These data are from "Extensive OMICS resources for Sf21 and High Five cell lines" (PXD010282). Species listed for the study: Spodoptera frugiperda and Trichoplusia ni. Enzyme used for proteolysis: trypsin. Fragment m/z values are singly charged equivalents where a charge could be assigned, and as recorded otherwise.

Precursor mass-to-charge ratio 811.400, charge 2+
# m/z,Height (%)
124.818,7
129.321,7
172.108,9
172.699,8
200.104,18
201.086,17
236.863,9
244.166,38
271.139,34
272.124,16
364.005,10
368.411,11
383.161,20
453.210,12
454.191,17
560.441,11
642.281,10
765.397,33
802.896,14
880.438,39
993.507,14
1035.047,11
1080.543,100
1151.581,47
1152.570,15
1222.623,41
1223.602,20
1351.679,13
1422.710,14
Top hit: QAAEAASLDAQNAHPK (near certain)
Chemical formula: C67H108N22O25 | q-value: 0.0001 | Protein's organism: Trichoplusia ni | Residues whose order the peaks leave open: Q1-A2, A10-H14, P15-K16
Fragment assignments: 172.11 [a(2)]; 200.10 [b(2)]; 201.09 [internal AE]; 244.17 [y(2)]; 271.14 [b(3)]; 272.12 [internal AAE]; 383.16 [b(4)-NH3]; 453.21 [b(5)-H2O]; 454.19 [b(5)-NH3]; 765.40 [y(7)]; 802.90 [precursor-NH3++]; 880.44 [y(8)]; 993.51 [y(9)]; 1080.54 [y(10)]; 1151.58 [y(11)]; 1222.62 [y(12)]; 1351.68 [y(13)]; 1422.71 [y(14)]